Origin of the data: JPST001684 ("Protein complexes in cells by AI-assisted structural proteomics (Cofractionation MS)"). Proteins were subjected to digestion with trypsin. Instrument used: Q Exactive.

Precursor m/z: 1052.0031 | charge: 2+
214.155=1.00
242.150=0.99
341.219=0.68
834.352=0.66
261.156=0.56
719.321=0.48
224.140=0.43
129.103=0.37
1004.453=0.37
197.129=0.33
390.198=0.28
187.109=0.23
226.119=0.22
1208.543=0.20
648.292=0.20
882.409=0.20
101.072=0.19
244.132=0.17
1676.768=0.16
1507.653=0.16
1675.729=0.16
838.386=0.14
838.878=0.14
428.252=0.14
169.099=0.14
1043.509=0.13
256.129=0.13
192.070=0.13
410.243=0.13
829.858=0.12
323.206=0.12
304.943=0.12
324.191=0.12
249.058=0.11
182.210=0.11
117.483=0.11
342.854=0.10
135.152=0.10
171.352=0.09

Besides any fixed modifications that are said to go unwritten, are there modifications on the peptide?
Yes. The peptide carries the following: deamidation on N14.

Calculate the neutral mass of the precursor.
(m/z − 1.00728) × 2 = 2101.992 Da.

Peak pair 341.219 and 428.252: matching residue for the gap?
Measured gap 87.033 versus residue mass 87.032: a match to serine (S).

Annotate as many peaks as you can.
261.156	y2
390.198	y3
648.292	y5
719.321	y6
834.352	y7
1004.453	y9
1208.543	y11
1507.653	y14
1675.729	y16
838.386	y16++
242.150	b2
341.219	b3
428.252	b4
129.103	y1-H2O
244.132	y2-NH3
829.858	y16-NH3++
224.140	b2-H2O
323.206	b3-H2O
324.191	b3-NH3
410.243	b4-H2O
101.072	a1
214.155	a2
169.099	internal PA
187.109	internal VS
226.119	internal PAG
256.129	internal SPA

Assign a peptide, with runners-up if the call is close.
1. QLVSPAGNQGFGLN(deam)AEEENK | confident, 99%

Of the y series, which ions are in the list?
y2, y3, y5, y6, y7, y9, y11, y14 and y16.

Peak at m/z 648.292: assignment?
m/z 648.292 is identified as y5, representing the last 5 residues (EEENK), charge 1+.

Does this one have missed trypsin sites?
Zero missed sites.